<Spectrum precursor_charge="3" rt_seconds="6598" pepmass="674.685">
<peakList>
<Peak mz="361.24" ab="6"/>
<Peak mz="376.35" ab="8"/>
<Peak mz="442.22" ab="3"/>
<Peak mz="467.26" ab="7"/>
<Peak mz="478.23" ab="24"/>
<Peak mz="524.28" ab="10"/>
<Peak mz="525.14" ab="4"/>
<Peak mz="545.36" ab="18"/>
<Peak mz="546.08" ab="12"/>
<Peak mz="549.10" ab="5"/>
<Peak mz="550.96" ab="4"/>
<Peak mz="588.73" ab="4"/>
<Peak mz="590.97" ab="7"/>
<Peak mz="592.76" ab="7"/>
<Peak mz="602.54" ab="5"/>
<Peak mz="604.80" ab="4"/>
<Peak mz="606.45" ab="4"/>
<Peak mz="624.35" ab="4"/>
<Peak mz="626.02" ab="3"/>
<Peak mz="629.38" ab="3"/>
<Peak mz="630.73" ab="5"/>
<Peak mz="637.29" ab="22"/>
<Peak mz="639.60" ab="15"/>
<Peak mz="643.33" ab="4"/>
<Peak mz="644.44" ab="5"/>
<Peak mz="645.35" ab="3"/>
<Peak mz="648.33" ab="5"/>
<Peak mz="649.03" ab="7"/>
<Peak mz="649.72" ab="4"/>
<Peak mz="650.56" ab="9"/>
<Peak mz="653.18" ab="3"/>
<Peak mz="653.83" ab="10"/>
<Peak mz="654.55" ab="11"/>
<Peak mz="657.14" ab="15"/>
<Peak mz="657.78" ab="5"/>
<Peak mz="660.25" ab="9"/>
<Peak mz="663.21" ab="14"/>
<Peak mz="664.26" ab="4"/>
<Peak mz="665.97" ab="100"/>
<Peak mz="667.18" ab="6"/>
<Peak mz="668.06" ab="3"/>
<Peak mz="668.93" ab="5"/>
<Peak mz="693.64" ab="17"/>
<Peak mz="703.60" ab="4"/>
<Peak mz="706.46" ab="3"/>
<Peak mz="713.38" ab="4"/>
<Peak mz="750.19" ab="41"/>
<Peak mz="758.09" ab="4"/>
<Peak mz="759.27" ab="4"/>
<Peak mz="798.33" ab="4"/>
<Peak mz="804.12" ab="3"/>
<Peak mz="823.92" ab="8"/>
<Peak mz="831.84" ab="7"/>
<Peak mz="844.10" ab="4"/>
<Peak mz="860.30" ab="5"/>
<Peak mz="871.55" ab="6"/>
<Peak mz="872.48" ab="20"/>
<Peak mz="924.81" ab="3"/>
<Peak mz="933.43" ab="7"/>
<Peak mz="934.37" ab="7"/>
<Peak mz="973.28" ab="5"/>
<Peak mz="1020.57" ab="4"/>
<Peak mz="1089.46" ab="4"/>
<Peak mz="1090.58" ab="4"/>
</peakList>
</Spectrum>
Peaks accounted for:
361.24 → y3
524.28 → y4
525.14 → y4 isotope
545.36 → y9^2+
637.29 → y5
693.64 → b10^2+
750.19 → y6 or b11^2+
933.43 → b6
1089.46 → y9
What it could be:
1. [TMT6plex]-C[Carbamidomethyl]TIEAEPLEIIYDAR | near certain
PTMs: a TMT 6/10/11-plex tag on the N-terminus and carbamidomethylation on C1
Molecular formula: C86[13C]4H145N20[15N]O29S
Calculated monoisotopic mass: 2021.0342 Da
Intensity explained: 22%
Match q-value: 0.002
Source protein: Intermembrane lipid transfer protein VPS13A (Vps13a, Q5H8C4)
Taxon: Mus musculus
Order not shown by the fragments: C1-E6, P7-I10, D13-R15

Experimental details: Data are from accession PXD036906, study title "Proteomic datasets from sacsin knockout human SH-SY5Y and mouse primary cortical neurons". Sample organism: Mus musculus. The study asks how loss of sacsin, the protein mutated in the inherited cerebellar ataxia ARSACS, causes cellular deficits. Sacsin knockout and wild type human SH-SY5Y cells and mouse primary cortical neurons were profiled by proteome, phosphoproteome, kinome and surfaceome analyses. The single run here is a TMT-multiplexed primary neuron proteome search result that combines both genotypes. The protease used was trypsin. These are CID spectra. Expect fragment mass errors of up to 0.5 m/z.